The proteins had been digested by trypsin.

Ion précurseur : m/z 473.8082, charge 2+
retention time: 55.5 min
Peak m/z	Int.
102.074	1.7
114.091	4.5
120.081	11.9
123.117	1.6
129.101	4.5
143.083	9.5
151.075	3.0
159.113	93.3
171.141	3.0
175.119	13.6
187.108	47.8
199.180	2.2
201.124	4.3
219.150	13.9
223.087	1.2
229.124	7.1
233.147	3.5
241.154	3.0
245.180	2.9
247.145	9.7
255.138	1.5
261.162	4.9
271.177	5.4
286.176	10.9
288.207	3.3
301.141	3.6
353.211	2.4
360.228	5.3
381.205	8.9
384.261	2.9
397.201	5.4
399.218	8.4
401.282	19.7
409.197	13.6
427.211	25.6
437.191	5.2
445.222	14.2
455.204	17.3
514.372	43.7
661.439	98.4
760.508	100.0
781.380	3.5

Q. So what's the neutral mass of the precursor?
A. M = (m/z − 1.00728) × 2 = 945.602 Da.

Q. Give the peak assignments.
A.
m/z 175.119: y1+
m/z 514.372: y4+
m/z 661.439: y5+
m/z 760.508: y6+
m/z 187.108: b2+
m/z 286.176: b3+
m/z 271.177: y2-NH3+
m/z 384.261: y3-NH3+
m/z 159.113: a2+
m/z 219.150: int(VF-CO)
m/z 247.145: int(VF)
m/z 261.162: int(FI)
m/z 360.228: int(VFI)
m/z 120.081: Imm-F

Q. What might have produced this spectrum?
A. SVVFIILR
Probability correct: 0.99

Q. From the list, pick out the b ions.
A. b2 and b3.

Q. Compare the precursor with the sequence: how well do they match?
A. By calculation the m/z is 473.8078, which means an error of +0.7 ppm.